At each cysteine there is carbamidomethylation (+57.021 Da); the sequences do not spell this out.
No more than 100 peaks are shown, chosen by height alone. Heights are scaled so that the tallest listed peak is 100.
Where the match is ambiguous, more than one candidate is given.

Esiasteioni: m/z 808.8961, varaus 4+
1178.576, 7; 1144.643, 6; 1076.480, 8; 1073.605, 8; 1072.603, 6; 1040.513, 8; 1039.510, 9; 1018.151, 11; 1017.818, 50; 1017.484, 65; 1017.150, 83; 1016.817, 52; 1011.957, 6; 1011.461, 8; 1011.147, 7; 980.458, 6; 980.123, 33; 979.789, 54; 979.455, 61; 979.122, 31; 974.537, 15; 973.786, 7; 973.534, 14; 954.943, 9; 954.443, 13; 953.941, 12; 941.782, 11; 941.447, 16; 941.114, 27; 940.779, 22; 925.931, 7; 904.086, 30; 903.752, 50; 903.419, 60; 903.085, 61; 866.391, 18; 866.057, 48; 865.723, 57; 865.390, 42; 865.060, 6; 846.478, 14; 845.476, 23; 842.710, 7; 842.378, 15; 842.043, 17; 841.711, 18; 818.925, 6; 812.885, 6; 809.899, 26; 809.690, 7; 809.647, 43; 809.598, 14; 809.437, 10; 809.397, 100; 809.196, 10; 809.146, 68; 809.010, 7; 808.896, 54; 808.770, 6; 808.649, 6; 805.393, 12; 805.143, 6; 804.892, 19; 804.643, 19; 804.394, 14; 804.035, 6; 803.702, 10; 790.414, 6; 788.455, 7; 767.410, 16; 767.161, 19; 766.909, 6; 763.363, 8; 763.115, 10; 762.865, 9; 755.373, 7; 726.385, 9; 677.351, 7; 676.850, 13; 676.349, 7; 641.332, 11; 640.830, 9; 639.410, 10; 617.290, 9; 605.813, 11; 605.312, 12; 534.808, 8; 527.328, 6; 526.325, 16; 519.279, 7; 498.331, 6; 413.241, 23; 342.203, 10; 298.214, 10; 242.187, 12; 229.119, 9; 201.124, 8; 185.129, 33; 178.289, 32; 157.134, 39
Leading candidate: ALLDILADEKEN[Deamidated]GPEDTTQDDDMKQSIVK
P(correct): 0.98
Lower-ranked matches: -
PTMs: deamidation on N12 | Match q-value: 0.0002 | Protein match: RNA polymerase sigma factor RpoS (rpoS, P13445) | Position in protein: 233-261 | Species: Escherichia coli | Precursor neutral mass: 3231.555 Da | Order not fixed by the main ion series: A1-L2, D8-E11, P14-Q19, D20-K29
Assignments: 809.397 [prec^4+2i], 1017.150 [y27^3+i], 809.146 [prec^4+i], 1017.484 [y27^3+2i], 903.085 [y24^3], 979.455 [y26^3+i], 903.419 [y24^3+i], 865.723 [y23^3+i], 979.789 [y26^3+2i], 808.896 [prec^4], 1016.817 [y27^3], 903.752 [y24^3+2i], 1017.818 [y27^3+3i], 866.057 [y23^3+2i], 809.647 [prec^4+3i], 865.390 [y23^3], 157.134 [a2], 980.123 [y26^3+3i], 185.129 [b2], 979.122 [y26^3], 904.086 [y24^3+3i], 941.114 [y25^3+i], 413.241 [b4], 940.779 [y25^3], 804.892 [prec-17^4+i], 804.643 [prec-17^4], 841.711 [y22^3], 866.391 [y23^3+3i], 842.043 [y22^3+i], 526.325 [b5], 941.447 [y25^3+2i], 842.378 [y22^3+2i], 804.394 [prec-18^4], 954.443 [y17^2+i], 805.393 [prec-17^4+3i], 953.941 [y17^2], 941.782 [y25^3+3i], 763.115 [y27^4+i], 298.214 [b3], 342.203 [int. LLD], 639.410 [b6], 617.290 [y16^3], 762.865 [y27^4], 229.119 [int. LD], 954.943 [y17^2+2i], 1011.461 [y18^2], 763.363 [y27^4+2i], 201.124 [int. SI], 842.710 [y22^3+3i], 1178.576 [y10], 498.331 [a5], 527.328 [b5+i], 1011.957 [y18^2+i], 805.143 [prec-17^4+2i]

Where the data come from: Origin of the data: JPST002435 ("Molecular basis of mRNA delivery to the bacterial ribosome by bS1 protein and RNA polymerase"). This one is from Escherichia coli. Experimental condition: fraction: peptide SEC fraction 6. Cleaved with trypsin. The instrument in this experiment was Orbitrap Fusion Lumos; ions were fragmented by HCD.